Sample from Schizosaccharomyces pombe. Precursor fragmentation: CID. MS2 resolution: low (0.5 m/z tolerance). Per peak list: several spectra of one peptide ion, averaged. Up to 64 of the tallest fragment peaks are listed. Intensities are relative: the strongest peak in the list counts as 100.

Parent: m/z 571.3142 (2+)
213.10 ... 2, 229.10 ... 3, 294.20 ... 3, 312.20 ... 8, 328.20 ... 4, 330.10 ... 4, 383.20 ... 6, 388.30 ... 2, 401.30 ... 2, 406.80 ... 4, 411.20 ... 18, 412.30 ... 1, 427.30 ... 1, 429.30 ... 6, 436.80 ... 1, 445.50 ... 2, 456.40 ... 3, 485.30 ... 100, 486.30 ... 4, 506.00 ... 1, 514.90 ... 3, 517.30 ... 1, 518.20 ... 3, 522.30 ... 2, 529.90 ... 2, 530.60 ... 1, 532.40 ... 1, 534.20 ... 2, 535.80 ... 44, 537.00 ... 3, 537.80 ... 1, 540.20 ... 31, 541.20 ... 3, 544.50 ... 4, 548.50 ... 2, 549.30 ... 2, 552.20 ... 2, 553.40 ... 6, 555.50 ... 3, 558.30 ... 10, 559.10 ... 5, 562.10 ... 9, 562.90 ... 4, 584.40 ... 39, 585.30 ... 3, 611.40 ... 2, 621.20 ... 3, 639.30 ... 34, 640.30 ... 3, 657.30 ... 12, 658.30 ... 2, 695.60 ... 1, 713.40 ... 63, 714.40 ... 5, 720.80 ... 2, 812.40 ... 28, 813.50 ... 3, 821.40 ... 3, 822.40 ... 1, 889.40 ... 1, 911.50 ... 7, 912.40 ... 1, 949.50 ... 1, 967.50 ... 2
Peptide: ETVVEVPNVR
How sure: confident, 99%
Modifications: none
Chemical formula: C49H84N14O17
Monoisotopic mass: 1140.6139 Da
Bonds covered: 6 of 9
Order not shown by the fragments: E1-T2, P7-V9
Ion assignments: b2-H2O at 213.10, b3-H2O at 312.20, b3 at 330.10, a4 at 401.30, y7 2+ at 406.80, b4-H2O at 411.20, b4-H2O iso1 at 412.30, b4 at 429.30, y8 2+ at 456.40, y4 at 485.30, y4 iso1 at 486.30, b5-H2O at 540.20, b5-H2O iso1 at 541.20, b5 at 558.30, parent-H2O 2+ at 562.10, y5 at 584.40, y5 iso1 at 585.30, b6-H2O at 639.30, b6-H2O iso1 at 640.30, b6 at 657.30, b6 iso1 at 658.30, y6 at 713.40, y6 iso1 at 714.40, y7 at 812.40, y7 iso1 at 813.50, y8 at 911.50, y8 iso1 at 912.40, b9 at 967.50